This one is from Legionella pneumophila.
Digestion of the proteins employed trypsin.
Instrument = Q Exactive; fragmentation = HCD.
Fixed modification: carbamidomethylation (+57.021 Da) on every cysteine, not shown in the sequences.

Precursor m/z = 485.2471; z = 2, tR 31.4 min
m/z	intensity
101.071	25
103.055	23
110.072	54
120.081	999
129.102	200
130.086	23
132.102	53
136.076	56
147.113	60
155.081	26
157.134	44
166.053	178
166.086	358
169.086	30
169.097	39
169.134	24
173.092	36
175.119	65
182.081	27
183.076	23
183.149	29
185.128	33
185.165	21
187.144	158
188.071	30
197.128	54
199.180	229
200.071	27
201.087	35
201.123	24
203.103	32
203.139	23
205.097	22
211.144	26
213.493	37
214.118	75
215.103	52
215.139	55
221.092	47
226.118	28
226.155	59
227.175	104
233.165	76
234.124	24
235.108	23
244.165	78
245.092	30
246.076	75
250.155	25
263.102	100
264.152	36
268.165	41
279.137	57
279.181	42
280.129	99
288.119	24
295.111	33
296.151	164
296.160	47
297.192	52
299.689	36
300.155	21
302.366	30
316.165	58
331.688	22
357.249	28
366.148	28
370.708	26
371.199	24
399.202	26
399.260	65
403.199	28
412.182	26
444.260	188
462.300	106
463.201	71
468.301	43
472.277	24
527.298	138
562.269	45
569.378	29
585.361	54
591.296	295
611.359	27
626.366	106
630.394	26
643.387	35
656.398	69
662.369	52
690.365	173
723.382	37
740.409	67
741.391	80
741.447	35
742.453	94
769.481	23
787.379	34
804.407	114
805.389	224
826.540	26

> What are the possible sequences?
KPAFM[+15.9949]VNF (99%)

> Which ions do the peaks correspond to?
ion	m/z
y1	166.086
y2	280.129
b2	226.155
b3	297.192
b4	444.260
b5	591.296
b5(2+)	296.151
b6	690.365
b7	804.407
y2-NH3	263.102
b3-H2O	279.181
b4-NH3(2+)	214.118
b5-CH4SO	527.298
b6-CH4SO	626.366
b7-CH4SO	740.409
b7-NH3	787.379
a6	662.369
int. PAF	316.165
int. AFM[+15.9949]	366.148
int. PAFM[+15.9949]	463.201
int. PAFM[+15.9949]V	562.269
F immonium	120.081

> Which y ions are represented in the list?
y1 and y2.